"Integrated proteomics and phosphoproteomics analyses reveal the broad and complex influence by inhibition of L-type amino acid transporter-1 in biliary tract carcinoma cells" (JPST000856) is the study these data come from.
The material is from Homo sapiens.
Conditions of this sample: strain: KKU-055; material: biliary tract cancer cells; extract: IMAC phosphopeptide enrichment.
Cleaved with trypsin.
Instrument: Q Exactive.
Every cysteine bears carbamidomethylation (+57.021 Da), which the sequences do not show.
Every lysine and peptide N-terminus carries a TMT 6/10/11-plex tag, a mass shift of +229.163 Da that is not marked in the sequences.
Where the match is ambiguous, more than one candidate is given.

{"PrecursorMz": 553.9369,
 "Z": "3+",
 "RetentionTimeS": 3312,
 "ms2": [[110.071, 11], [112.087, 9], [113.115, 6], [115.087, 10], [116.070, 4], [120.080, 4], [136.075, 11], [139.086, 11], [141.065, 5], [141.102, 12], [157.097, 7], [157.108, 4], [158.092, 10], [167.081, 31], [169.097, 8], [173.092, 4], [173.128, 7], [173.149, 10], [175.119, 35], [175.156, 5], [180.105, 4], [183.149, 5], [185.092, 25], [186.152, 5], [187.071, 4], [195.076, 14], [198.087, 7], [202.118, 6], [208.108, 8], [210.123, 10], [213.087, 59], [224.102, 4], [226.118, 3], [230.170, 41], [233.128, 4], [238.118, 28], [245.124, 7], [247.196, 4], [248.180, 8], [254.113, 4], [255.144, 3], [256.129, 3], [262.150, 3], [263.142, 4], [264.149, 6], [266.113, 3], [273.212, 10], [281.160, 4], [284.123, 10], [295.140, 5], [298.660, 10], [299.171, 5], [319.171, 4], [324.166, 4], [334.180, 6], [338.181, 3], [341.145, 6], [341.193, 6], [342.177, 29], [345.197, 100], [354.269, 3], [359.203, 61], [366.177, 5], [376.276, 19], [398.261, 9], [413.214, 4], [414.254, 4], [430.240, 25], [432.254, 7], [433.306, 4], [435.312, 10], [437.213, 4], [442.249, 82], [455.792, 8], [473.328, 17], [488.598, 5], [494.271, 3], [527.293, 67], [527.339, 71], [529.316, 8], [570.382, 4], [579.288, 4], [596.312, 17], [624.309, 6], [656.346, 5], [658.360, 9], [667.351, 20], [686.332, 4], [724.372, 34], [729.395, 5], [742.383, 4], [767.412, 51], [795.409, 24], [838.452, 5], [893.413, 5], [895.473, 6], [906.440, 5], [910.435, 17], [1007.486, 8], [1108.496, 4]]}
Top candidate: DPLPDAGAS(ph)PAPSR
Match confidence: almost certain, 99%
Modifications: phosphorylation on S9
Monoisotopic mass: 1658.7868 Da
Explained intensity: 72%
Cleavages seen: 10 of 13
Protein match: Protein phosphatase 1D (PPM1D, O15297)
Position in protein: 77-90
Species: Homo sapiens
Observed mass: 1658.789 Da
Peak annotations:
| m/z | ion |
|---|---|
| 112.087 | imm(R-NH3) |
| 141.102 | int PA-CO |
| 157.097 | int PS-CO |
| 157.108 | y1-H2O |
| 158.092 | y1-NH3 |
| 167.081 | int PS-H2O |
| 169.097 | int PA |
| 175.119 | y1 |
| 180.105 | y3 2+ |
| 185.092 | int PS |
| 187.071 | int DA |
| 213.087 | int PD |
| 230.170 | whole tag |
| 238.118 | int APS-H2O |
| 245.124 | y2-NH3 |
| 255.144 | y5-H2O 2+ |
| 256.129 | int APS |
| 262.150 | y2 |
| 264.149 | y5 2+ |
| 284.123 | int PDA |
| 298.660 | y6-H3PO4 2+ |
| 334.180 | y7-H3PO4 2+ |
| 341.145 | int PDAG |
| 341.193 | y3-H2O |
| 342.177 | y3-NH3 |
| 345.197 | b1 |
| 359.203 | y3 |
| 413.214 | y4-NH3 |
| 414.254 | a2 |
| 430.240 | y4 |
| 442.249 | b2 |
| 527.293 | y5 |
| 527.339 | a3 |
| 596.312 | y6-H3PO4 |
| 667.351 | y7-H3PO4 |
| 724.372 | y8-H3PO4 |
| 767.412 | b5 |
| 795.409 | y9-H3PO4 |
| 838.452 | b6 |
| 895.473 | b7 |
| 910.435 | y10-H3PO4 |
| 1007.486 | y11-H3PO4 |